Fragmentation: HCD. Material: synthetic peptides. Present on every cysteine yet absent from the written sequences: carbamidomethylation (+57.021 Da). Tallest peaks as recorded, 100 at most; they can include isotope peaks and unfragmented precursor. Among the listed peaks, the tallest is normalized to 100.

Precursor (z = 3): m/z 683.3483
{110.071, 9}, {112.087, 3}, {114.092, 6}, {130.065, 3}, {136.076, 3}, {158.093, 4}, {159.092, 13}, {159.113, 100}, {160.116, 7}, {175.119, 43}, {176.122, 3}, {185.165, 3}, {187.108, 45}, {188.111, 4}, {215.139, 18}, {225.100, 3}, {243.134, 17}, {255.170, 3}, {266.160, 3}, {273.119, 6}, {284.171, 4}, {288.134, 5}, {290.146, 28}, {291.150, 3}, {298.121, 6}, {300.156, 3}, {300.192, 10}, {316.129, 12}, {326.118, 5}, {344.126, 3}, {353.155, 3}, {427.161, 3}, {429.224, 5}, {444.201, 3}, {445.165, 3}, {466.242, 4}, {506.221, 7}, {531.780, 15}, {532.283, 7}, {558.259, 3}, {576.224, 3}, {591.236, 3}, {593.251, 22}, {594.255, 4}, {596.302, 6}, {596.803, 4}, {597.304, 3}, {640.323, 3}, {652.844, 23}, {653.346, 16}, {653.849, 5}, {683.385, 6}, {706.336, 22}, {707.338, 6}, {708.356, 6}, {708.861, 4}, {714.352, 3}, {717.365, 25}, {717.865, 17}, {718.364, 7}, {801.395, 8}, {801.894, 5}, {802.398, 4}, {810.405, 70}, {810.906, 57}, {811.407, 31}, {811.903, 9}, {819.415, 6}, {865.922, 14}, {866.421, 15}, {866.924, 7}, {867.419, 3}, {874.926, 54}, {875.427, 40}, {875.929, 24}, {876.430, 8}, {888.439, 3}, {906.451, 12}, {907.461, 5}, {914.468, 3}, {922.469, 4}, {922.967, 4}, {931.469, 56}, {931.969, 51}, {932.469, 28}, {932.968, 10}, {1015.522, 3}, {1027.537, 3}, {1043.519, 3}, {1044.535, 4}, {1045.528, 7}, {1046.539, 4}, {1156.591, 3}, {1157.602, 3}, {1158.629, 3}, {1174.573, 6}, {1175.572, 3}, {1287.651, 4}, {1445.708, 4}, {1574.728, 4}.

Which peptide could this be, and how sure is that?
SVIEWEIERSLLSSEDR
Confidence in the match: near certain

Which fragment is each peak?
* 112.087 = imm R-NH3
* 158.093 = y1-NH3
* 159.092 = imm W
* 159.113 = a2
* 160.116 = a2 isotope
* 175.119 = y1
* 176.122 = y1 isotope
* 187.108 = b2
* 188.111 = b2 isotope
* 215.139 = int. IE-CO
* 243.134 = int. IE
* 273.119 = y2-NH3
* 288.134 = int. EW-CO
* 290.146 = y2
* 291.150 = y2 isotope
* 298.121 = int. EW-H2O
* 300.192 = b3
* 316.129 = int. EW
* 506.221 = y4
* 531.780 = y9^2+
* 532.283 = y9^2+ isotope
* 558.259 = int. IEWE
* 576.224 = y5-NH3
* 593.251 = y5
* 594.255 = y5 isotope
* 596.302 = y10^2+
* 596.803 = y10^2+ isotope
* 597.304 = y10^2+ 2nd isotope
* 652.844 = y11^2+
* 653.346 = y11^2+ isotope
* 653.849 = y11^2+ 2nd isotope
* 706.336 = y6
* 707.338 = y6 isotope
* 708.356 = y12-H2O^2+
* 708.861 = y12-H2O^2+ isotope
* 717.365 = y12^2+
* 717.865 = y12^2+ isotope
* 718.364 = y12^2+ 2nd isotope
* 810.405 = y13^2+
* 810.906 = y13^2+ isotope
* 811.407 = y13^2+ 2nd isotope
* 811.903 = y13^2+ 3rd isotope
* 819.415 = y7
* 865.922 = y14-H2O^2+
* 866.421 = y14-H2O^2+ isotope
* 866.924 = y14-H2O^2+ 2nd isotope
* 867.419 = y14-H2O^2+ 3rd isotope
* 874.926 = y14^2+
* 875.427 = y14^2+ isotope
* 875.929 = y14^2+ 2nd isotope
* 876.430 = y14^2+ 3rd isotope
* 888.439 = y8-H2O
* 906.451 = y8
* 907.461 = y8 isotope
* 922.469 = y15-H2O^2+
* 922.967 = y15-H2O^2+ isotope
* 931.469 = y15^2+
* 931.969 = y15^2+ isotope
* 932.469 = y15^2+ 2nd isotope
* 932.968 = y15^2+ 3rd isotope
* 1044.535 = y9-H2O
* 1045.528 = y9-NH3
* 1046.539 = y9-NH3 isotope
* 1174.573 = y10-NH3
* 1175.572 = y10-NH3 isotope
* 1287.651 = y11-NH3

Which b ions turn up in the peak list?
b2 and b3.

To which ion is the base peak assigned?
The ion a2 accounts for m/z 159.113: the first 2 residues (SV), charge 1+, minus CO.

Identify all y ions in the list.
y1, y2, y4, y5, y6, y7, y8, y9, y10, y11, y12, y13, y14 and y15.

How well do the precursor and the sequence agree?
+0.4 ppm, based on a calculated m/z of 683.3480.